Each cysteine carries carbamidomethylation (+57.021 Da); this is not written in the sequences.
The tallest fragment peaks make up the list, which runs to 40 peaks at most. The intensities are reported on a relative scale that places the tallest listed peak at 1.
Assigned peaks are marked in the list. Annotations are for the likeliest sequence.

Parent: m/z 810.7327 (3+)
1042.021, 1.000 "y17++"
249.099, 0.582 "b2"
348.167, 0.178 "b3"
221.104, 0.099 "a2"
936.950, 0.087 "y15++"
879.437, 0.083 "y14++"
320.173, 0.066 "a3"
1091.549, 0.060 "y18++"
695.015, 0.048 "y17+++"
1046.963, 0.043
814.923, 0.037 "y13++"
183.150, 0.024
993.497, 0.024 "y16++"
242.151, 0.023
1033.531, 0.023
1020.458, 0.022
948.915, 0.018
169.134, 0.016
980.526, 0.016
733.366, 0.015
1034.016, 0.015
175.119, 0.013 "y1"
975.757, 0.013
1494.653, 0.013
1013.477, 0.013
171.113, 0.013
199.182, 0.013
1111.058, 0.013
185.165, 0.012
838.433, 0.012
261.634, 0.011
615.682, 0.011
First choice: [Gln->pyro-Glu]-QHVPLDEYSANLRDMVQYLR (0.90)
Modified residues: cyclisation to pyroglutamate on the N-terminus; Molecular formula: C107H164N30O33S; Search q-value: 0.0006; Source protein: Isoamyl acetate-hydrolyzing esterase 1 homolog (Iah1, Q9DB29); Organism: Mus musculus; Order taken from the database: Q1-H2, Y8-L19

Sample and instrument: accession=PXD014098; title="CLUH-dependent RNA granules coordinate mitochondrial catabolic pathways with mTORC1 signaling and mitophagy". Sample organism: Mus musculus. Sample details: material: primary hepatocytes; genotype: liver-specific Cluh knockout. Proteins were cut into peptides with trypsin. Run on Q Exactive, fragmented with HCD.